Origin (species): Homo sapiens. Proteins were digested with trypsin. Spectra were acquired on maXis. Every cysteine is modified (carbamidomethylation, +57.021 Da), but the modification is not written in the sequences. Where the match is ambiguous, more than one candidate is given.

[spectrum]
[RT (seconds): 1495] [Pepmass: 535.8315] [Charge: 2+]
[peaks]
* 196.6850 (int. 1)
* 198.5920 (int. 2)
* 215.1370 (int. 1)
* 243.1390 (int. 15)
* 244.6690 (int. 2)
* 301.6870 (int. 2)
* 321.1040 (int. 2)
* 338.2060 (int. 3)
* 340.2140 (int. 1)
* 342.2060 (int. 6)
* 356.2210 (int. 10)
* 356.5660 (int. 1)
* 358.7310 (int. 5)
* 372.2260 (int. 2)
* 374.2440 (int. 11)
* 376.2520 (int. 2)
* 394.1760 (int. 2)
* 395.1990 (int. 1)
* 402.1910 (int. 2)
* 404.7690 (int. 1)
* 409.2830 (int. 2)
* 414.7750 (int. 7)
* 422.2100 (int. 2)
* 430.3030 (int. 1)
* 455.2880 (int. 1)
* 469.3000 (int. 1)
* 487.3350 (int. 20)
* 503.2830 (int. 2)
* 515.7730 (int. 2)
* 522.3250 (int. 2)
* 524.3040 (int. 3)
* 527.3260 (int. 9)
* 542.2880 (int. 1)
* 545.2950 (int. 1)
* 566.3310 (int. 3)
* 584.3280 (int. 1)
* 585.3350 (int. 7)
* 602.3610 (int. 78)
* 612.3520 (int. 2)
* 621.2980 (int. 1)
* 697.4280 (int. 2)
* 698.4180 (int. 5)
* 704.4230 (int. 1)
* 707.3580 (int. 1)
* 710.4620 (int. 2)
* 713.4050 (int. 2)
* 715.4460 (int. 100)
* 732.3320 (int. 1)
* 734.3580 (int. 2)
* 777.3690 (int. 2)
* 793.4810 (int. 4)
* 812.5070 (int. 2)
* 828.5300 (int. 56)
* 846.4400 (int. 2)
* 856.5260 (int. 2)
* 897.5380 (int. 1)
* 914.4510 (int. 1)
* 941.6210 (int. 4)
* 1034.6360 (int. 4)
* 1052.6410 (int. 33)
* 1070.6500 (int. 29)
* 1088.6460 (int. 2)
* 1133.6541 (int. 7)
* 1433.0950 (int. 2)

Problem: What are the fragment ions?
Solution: 374.2440 -> y3+ +AKR | 487.3350 -> y4+ +L | 602.3610 -> y5+ +D | 301.6870 -> y5++ | 715.4460 -> y6+ +L | 828.5300 -> y7+ +L | 414.7750 -> y7++ | 941.6210 -> y8+ +L | 356.2210 -> b3+ +ELL | 469.3000 -> b4+ +L | 584.3280 -> b5+ +D | 585.3350 -> y5-NH3+ | 697.4280 -> y6-H2O+ | 698.4180 -> y6-NH3+ | 338.2060 -> b3-H2O+ | 215.1370 -> a2+ | 527.3260 -> prec-NH3++ | 1070.6500 -> prec+ | 455.2880 -> int. LLLD

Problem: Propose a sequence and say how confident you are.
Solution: {"ELLLDLAKR": "98%"}

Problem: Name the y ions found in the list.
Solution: y3, y4, y5, y6, y7 and y8.

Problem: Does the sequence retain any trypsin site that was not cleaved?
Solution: The number of missed sites is 1: after K8.

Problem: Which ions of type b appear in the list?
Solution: b3, b4 and b5.